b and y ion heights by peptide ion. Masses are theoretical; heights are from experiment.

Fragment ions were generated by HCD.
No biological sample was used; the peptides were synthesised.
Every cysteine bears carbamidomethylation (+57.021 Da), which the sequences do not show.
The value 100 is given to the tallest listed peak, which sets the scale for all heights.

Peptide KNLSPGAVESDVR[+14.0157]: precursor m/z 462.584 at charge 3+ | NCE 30
> [189.135]=17 [y1]
> [243.145]=1 [b2]
> [270.661]=1 [b5^2]
> [288.203]=100 [y2]
> [299.171]=1 [b6^2]
> [334.690]=2 [b7^2]
> [356.229]=4 [b3]
> [359.690]=1 [y6^2]
> [403.230]=12 [y3]
> [443.261]=9 [b4]
> [472.246]=3 [y9^2]
> [490.262]=52 [y4]
> [597.336]=39 [b6]
> [619.305]=96 [y5]
> [629.325]=2 [y12^2]
> [668.373]=88 [b7]
> [718.373]=17 [y6]
> [767.441]=16 [b8]
> [789.410]=2 [y7]
> [846.432]=3 [y8]
> [896.484]=1 [b9]

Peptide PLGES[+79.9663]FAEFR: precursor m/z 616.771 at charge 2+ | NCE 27
> [175.119]=22 [y1]
> [211.144]=68 [b2]
> [268.166]=30 [b3]
> [322.187]=77 [y2]
> [397.208]=28 [b4]
> [451.230]=25 [y3]
> [522.267]=28 [y4]
> [669.336]=26 [y5]
> [836.334]=19 [y6]
> [911.355]=13 [b8]
> [965.376]=8 [y7]
> [1022.398]=100 [y8]
> [1135.482]=31 [y9]

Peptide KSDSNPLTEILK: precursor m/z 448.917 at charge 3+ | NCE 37
> [147.113]=70 [y1]
> [166.084]=4 [b3^2]
> [187.144]=10 [y3^2]
> [216.134]=5 [b2]
> [260.197]=70 [y2]
> [331.161]=12 [b3]
> [373.281]=26 [y3]
> [407.258]=11 [y7^2]
> [418.193]=18 [b4]
> [502.324]=14 [y4]
> [532.236]=97 [b5]
> [603.371]=100 [y5]
> [629.289]=10 [b6]
> [716.455]=21 [y6]
> [813.508]=8 [y7]

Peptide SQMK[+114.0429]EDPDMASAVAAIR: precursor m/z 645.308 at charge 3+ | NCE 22
> [175.119]=6 [y1]
> [216.098]=35 [b2]
> [265.176]=4 [y5^2]
> [288.203]=6 [y2]
> [344.211]=4 [y7^2]
> [347.138]=9 [b3]
> [359.240]=16 [y3]
> [430.277]=52 [y4]
> [523.216]=9 [b8^2]
> [529.346]=65 [y5]
> [588.737]=22 [b9^2]
> [600.383]=41 [y6]
> [608.803]=7 [y12^2]
> [624.255]=42 [b10^2]
> [667.771]=14 [b11^2]
> [687.415]=100 [y7]
> [703.290]=16 [b12^2]
> [718.319]=9 [b5]
> [752.824]=8 [b13^2]
> [758.452]=48 [y8]
> [794.393]=18 [y14^2]
> [833.346]=20 [b6]
> [859.914]=70 [y15^2]
> [889.492]=9 [y9]
> [1004.519]=5 [y10]
> [1045.426]=18 [b8]
> [1176.466]=7 [b9]
> [1405.572]=4 [b12]

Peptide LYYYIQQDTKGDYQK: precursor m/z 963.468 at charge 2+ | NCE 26
> [147.113]=9 [y1]
> [275.171]=9 [y2]
> [277.155]=64 [b2]
> [438.235]=27 [y3]
> [440.218]=82 [b3]
> [603.281]=45 [b4]
> [610.283]=27 [y5]
> [662.331]=18 [y11^2]
> [716.365]=18 [b5]
> [743.862]=45 [y12^2]
> [825.394]=100 [y13^2]
> [839.426]=27 [y7]
> [844.424]=9 [b6]
> [906.926]=27 [y14^2]
> [954.453]=55 [y8]
> [1082.511]=36 [y9]
> [1210.570]=64 [y10]
> [1323.654]=36 [y11]
> [1486.717]=18 [y12]
> [1488.701]=9 [b12]

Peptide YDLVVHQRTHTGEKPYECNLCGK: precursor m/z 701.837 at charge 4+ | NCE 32
> [147.113]=12 [y1]
> [204.134]=29 [y2]
> [279.098]=74 [b2]
> [364.165]=23 [y3]
> [392.182]=72 [b3]
> [477.249]=10 [y4]
> [491.250]=21 [b4]
> [570.744]=27 [y9^2]
> [591.292]=12 [y5]
> [693.323]=56 [y17^3]
> [739.009]=68 [y18^3]
> [751.323]=19 [y6]
> [768.881]=9 [b13^2]
> [772.032]=100 [y19^3]
> [776.699]=15 [b19^3]
> [778.348]=14 [y13^2]
> [805.055]=53 [y20^3]
> [832.929]=14 [b14^2]
> [842.750]=46 [y21^3]
> [880.365]=10 [y7]
> [881.092]=22 [y22^3]
> [1140.481]=55 [y9]
> [1221.087]=10 [b20^2]

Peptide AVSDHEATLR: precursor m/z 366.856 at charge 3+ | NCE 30
> [171.113]=17 [b2]
> [175.119]=18 [y1]
> [288.203]=4 [y2]
> [363.698]=100 [y6^2]
> [389.251]=10 [y3]
> [421.212]=23 [y7^2]
> [460.288]=61 [y4]
> [464.728]=82 [y8^2]
> [514.262]=19 [y9^2]
> [589.330]=82 [y5]
> [726.389]=18 [y6]

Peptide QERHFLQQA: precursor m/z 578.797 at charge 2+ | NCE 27
> [218.114]=41 [y2]
> [258.108]=5 [b2]
> [346.172]=18 [y3]
> [349.672]=11 [b5^2]
> [406.214]=17 [b6^2]
> [414.210]=9 [b3]
> [450.246]=4 [y7^2]
> [459.256]=6 [y4]
> [470.243]=89 [b7^2]
> [514.767]=2 [y8^2]
> [534.273]=100 [b8^2]
> [551.268]=19 [b4]
> [606.325]=5 [y5]
> [698.337]=30 [b5]
> [743.383]=6 [y6]
> [811.421]=76 [b6]
> [899.485]=10 [y7]
> [939.480]=82 [b7]

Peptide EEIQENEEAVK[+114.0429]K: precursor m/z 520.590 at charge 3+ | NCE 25
> [147.113]=11 [y1]
> [244.663]=5 [y3^2]
> [259.092]=27 [b2]
> [280.182]=8 [y4^2]
> [344.703]=2 [y5^2]
> [389.251]=39 [y2]
> [409.224]=4 [y6^2]
> [466.246]=18 [y7^2]
> [488.319]=52 [y3]
> [500.235]=9 [b4]
> [530.767]=36 [y8^2]
> [559.356]=100 [y4]
> [594.796]=60 [y9^2]
> [629.278]=13 [b5]
> [651.338]=46 [y10^2]
> [688.399]=54 [y5]
> [707.328]=1 [b11^2]
> [715.860]=3 [y11^2]
> [743.321]=14 [b6]
> [817.441]=16 [y6]
> [872.363]=13 [b7]
> [931.484]=7 [y7]
> [1001.406]=3 [b8]
> [1060.527]=7 [y8]
> [1072.443]=2 [b9]

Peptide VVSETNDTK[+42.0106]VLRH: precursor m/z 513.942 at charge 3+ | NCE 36
> [156.077]=84 [y1]
> [199.144]=68 [b2]
> [286.176]=45 [b3]
> [312.178]=77 [y2]
> [347.722]=3 [y5^2]
> [398.245]=18 [y6^2]
> [425.262]=90 [y3]
> [455.759]=12 [y7^2]
> [512.780]=19 [y8^2]
> [524.330]=94 [y4]
> [563.304]=52 [y9^2]
> [627.826]=8 [y10^2]
> [671.341]=56 [y11^2]
> [694.436]=71 [y5]
> [720.876]=3 [y12^2]
> [795.484]=100 [y6]
> [910.510]=74 [y7]
> [1024.553]=68 [y8]
> [1125.601]=66 [y9]